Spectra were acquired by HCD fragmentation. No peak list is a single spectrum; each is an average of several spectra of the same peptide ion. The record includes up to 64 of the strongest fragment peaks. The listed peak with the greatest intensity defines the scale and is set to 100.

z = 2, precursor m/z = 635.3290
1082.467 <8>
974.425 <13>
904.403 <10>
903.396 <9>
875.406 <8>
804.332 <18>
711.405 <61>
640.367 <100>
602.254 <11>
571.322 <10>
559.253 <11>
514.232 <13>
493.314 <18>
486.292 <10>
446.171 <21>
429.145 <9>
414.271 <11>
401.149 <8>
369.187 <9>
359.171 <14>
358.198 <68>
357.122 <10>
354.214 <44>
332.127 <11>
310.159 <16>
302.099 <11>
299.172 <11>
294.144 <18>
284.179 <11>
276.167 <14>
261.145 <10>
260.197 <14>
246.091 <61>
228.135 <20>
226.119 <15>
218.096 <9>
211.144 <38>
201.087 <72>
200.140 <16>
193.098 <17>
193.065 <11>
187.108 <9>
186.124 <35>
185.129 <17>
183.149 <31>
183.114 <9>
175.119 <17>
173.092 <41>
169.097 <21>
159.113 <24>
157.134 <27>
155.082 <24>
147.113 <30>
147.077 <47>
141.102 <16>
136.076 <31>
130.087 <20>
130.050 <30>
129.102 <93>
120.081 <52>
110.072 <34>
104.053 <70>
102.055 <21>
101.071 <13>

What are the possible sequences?
AEMNIAPGKPLE (0.99)

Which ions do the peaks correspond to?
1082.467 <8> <?>
974.425 <13> <?>
904.403 <10> <?>
903.396 <9> <?>
875.406 <8> <?>
804.332 <18> <?>
711.405 <61> <y7>
640.367 <100> <y6>
602.254 <11> <?>
571.322 <10> <?>
559.253 <11> <b5>
514.232 <13> <?>
493.314 <18> <int. PGKPL>
486.292 <10> <y4>
446.171 <21> <b4>
429.145 <9> <b4-17>
414.271 <11> <?>
401.149 <8> <?>
369.187 <9> <?>
359.171 <14> <int. MNI>
358.198 <68> <y3>
357.122 <10> <?>
354.214 <44> <int. APGK>
332.127 <11> <b3>
310.159 <16> <?>
302.099 <11> <?>
299.172 <11> <int. NIA>
294.144 <18> <?>
284.179 <11> <?>
276.167 <14> <?>
261.145 <10> <y2>
260.197 <14> <?>
246.091 <61> <?>
228.135 <20> <?>
226.119 <15> <int. APG>
218.096 <9> <?>
211.144 <38> <?>
201.087 <72> <b2>
200.140 <16> <?>
193.098 <17> <?>
193.065 <11> <?>
187.108 <9> <?>
186.124 <35> <?>
185.129 <17> <?>
183.149 <31> <?>
183.114 <9> <?>
175.119 <17> <?>
173.092 <41> <a2>
169.097 <21> <?>
159.113 <24> <?>
157.134 <27> <?>
155.082 <24> <?>
147.113 <30> <?>
147.077 <47> <?>
141.102 <16> <?>
136.076 <31> <?>
130.087 <20> <?>
130.050 <30> <y1-18>
129.102 <93> <?>
120.081 <52> <?>
110.072 <34> <?>
104.053 <70> <imm M>
102.055 <21> <imm E>
101.071 <13> <?>

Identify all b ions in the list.
b2, b3, b4 and b5.